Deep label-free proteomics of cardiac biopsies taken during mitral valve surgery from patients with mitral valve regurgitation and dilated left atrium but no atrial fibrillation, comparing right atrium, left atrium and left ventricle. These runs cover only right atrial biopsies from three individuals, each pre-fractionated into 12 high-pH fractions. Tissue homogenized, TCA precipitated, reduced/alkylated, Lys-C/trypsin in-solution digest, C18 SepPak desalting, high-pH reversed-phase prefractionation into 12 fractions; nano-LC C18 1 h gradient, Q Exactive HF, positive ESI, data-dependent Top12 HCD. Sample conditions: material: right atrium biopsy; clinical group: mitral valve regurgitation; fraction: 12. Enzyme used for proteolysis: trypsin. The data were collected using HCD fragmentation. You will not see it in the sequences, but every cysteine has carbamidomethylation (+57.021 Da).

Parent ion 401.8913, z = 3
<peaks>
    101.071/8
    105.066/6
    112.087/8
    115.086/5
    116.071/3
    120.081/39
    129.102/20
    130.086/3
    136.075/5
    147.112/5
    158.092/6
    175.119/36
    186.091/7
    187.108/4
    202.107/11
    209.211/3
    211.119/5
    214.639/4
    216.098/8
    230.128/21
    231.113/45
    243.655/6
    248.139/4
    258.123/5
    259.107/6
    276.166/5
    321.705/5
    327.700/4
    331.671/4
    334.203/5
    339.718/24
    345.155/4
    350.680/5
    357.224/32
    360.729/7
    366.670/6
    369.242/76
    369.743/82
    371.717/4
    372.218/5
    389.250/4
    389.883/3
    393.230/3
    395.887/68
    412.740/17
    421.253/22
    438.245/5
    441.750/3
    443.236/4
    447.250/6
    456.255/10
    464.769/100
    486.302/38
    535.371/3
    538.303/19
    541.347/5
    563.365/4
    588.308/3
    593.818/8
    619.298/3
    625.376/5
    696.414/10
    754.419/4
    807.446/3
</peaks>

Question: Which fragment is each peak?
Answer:
  175.119 y1 +R
  276.166 y2 +T
  389.250 y3 +L
  486.302 y4 +P
  243.655 y4^2
  321.705 y5^2 +R
  357.224 y6^2 +A
  421.253 y7^2 +Q
  464.769 y8^2 +S
  538.303 y9^2 +F
  158.092 y1-NH3
  625.376 y5-NH3
  696.414 y6-NH3
  412.740 y7-NH3^2
  456.255 y8-NH3^2
  258.123 b2-H2O
  259.107 b2-NH3
  345.155 b3-H2O
  350.680 b6-H2O^2
  101.071 a1
  248.139 a2
  395.887 parent-H2O^3
  216.098 int. SQ
  443.236 int. SQAR
  112.087 Imm-R-NH3
  120.081 Imm-F

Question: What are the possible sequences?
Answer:
#1 QFSQARPLTR, 0.99

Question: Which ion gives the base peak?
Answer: Peak at m/z 464.769, assigned y8^2: the last 8 residues (SQARPLTR), charge 2+.

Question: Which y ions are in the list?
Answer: y1, y2, y3, y4, y5, y6, y7, y8 and y9.

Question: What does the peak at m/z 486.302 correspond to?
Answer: mz=486.302; ion=y4; description=the last 4 residues (PLTR), charge 1+

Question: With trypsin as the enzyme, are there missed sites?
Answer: Zero.